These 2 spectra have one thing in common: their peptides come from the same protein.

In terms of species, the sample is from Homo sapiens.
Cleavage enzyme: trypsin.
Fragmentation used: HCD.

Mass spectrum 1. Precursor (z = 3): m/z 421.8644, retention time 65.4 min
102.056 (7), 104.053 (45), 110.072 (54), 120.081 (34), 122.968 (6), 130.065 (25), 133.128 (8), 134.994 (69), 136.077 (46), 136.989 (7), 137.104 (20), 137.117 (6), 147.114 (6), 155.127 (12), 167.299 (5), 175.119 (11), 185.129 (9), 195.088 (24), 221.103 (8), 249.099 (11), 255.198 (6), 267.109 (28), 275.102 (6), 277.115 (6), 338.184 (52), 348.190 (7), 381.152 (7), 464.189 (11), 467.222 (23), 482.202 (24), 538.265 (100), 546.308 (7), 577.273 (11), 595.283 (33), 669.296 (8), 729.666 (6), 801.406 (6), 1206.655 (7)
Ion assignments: 175.119 -> y1 +R; 338.184 -> y2 +Y; 467.222 -> y3 +E; 538.265 -> y4 +A; 669.296 -> y5 +M; 267.109 -> b2 +EH; 482.202 -> b4 +TN; 595.283 -> b5 +L; 249.099 -> b2-H2O; 464.189 -> b4-H2O; 577.273 -> b5-H2O; 102.056 -> a1; 104.053 -> immonium M; 110.072 -> immonium H; 136.077 -> immonium Y
Best hit: EHTNLMAEYR
P(correct): 0.99

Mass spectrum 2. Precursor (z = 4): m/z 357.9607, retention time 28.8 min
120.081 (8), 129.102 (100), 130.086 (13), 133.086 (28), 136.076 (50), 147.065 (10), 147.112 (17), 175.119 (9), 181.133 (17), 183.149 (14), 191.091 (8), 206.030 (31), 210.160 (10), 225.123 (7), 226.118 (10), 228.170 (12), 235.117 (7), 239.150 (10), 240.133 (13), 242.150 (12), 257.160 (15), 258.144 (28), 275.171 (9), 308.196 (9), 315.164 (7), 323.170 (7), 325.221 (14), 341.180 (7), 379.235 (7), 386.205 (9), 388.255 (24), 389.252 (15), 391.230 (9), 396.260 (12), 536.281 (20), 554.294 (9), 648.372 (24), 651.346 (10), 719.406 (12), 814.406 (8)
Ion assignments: 147.112 -> y1 +K; 275.171 -> y2 +Q; 388.255 -> y3 +L; 648.372 -> y5 +PY; 719.406 -> y6 +A; 228.170 -> b2 +KV; 325.221 -> b3 +P; 396.260 -> b4 +A; 391.230 -> b8++; 129.102 -> y1-H2O; 130.086 -> y1-NH3; 257.160 -> y2-H2O; 258.144 -> y2-NH3; 210.160 -> b2-H2O; 308.196 -> b3-NH3; 379.235 -> b4-NH3; 240.133 -> int PAA; 315.164 -> int ADK; 386.205 -> int AADK; 554.294 -> int PAADKA; 136.076 -> immonium Y
Best hit: KVPAADKAPYLQK
P(correct): 0.99

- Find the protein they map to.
  Histone-lysine N-methyltransferase 2D (KMT2D, O14686).